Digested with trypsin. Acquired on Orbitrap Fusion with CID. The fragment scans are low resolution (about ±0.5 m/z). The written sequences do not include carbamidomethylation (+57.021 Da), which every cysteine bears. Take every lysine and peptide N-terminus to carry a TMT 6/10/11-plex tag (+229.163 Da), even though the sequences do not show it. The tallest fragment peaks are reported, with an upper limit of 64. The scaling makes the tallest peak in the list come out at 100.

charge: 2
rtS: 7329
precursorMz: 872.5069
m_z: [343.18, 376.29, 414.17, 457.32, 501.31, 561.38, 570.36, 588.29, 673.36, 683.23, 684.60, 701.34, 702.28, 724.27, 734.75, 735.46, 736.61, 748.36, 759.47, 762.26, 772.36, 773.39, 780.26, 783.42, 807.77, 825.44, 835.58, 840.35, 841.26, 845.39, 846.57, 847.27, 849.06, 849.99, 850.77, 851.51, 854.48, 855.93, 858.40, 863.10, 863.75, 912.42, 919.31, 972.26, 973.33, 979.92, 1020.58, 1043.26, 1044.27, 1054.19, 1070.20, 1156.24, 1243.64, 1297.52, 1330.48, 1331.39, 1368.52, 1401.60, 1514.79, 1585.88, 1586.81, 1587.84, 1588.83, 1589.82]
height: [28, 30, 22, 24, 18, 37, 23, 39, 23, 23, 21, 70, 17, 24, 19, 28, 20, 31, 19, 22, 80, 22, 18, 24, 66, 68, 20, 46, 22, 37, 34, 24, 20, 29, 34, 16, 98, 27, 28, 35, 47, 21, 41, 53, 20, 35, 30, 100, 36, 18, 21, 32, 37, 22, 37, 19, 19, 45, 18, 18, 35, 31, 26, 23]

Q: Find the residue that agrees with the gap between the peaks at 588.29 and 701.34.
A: The match is leucine or isoleucine (L/I): gap 113.05, residue mass 113.08.

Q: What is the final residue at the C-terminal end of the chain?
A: K, that is, lysine.

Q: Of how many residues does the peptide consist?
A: It has 12 residues.

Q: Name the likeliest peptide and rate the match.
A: LASSIAFTYNAK
Conf.: high
Next best: nothing close

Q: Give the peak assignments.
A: 1043.26 y7 | 772.36 b6 | 701.34 b5 | 825.44 y5 | 972.26 y6 | 863.75 precursor-18^2+ | 1401.60 y11 | 919.31 b7 | 588.29 b4 | 1330.48 y10 | 561.38 y3 | 1243.64 y9 | 1044.27 y7 13C | 1156.24 y8 | 376.29 y1 | 1020.58 b8 | 343.18 b1 | 724.27 y4 | 570.36 b4-18 | 683.23 b5-18 | 673.36 a5 | 414.17 b2 | 1297.52 b10 | 773.39 b6 13C | 973.33 y6 13C | 1368.52 b11 | 1331.39 y10 13C | 501.31 b3 | 702.28 b5 13C

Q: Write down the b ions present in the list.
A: b1, b2, b3, b4, b5, b6, b7, b8, b10 and b11.